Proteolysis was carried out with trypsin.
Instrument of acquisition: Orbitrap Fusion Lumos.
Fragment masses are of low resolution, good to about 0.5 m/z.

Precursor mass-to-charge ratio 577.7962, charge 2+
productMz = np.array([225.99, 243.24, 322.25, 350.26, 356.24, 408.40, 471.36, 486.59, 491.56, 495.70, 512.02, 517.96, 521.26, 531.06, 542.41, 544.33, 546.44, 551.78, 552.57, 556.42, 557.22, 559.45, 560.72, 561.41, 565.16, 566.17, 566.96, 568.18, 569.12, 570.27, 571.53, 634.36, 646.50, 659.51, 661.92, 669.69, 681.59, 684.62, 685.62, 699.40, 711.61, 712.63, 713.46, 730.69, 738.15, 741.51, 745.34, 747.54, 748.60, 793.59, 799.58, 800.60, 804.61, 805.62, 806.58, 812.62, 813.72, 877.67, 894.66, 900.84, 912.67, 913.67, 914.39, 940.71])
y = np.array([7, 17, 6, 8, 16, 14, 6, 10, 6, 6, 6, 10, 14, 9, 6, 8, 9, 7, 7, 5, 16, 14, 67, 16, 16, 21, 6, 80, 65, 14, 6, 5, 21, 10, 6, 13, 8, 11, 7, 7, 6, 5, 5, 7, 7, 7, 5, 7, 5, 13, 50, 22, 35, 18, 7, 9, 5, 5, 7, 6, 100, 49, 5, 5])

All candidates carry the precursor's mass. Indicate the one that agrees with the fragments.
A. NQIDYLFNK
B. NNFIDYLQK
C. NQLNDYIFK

A
b and y ions that find a matching peak: 11 for A, 2 for B and 8 for C.

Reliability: secure
Peak assignments: b2 243.24, b3 356.24, y3 408.40, b4 471.36, b5 634.36, y5 684.62, y5 13C 685.62, b6 747.54, y6 799.58, y6 13C 800.60, y7 912.67, y7 13C 913.67